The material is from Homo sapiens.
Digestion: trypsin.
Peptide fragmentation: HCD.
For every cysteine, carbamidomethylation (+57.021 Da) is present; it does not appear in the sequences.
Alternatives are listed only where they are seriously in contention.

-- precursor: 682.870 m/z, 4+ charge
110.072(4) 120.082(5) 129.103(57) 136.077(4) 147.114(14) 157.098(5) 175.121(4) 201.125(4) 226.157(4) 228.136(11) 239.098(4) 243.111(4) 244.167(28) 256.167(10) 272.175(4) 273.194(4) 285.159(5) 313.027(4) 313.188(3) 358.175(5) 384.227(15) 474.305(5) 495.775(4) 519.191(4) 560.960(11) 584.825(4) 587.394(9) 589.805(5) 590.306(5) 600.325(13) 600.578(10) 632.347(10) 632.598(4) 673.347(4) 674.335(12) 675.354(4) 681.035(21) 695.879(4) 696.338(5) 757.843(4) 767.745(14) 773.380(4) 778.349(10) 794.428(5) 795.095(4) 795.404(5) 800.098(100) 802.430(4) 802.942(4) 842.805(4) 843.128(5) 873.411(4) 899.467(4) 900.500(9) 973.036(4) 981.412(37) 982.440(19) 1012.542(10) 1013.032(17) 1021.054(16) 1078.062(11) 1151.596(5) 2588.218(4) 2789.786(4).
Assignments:
* 147.114 = y1
* 244.167 = y2
* 900.500 = y16^2
* 1021.054 = y19^2
* 681.035 = y19^3
* 767.745 = y21^3
* 800.098 = y22^3
* 600.325 = y22^4
* 632.347 = y23^4
* 129.103 = y1-H2O
* 226.157 = y2-H2O
* 1012.542 = y19-NH3^2
* 313.188 = b3-H2O
* 157.098 = b3-H2O^2
* 358.175 = internal-PPY
* 136.077 = Imm-Y
* 600.578 = y22^4 isotope
* 632.598 = y23^4 isotope
Ranking: {"TTKPPYPGSPVKYRLPALSGQDMPK": "highly likely, 90%"}
Theoretical neutral mass: 2727.4418 Da; Matched intensity: 51%; Protein's organism: Homo sapiens; Measured neutral mass: 2727.451 Da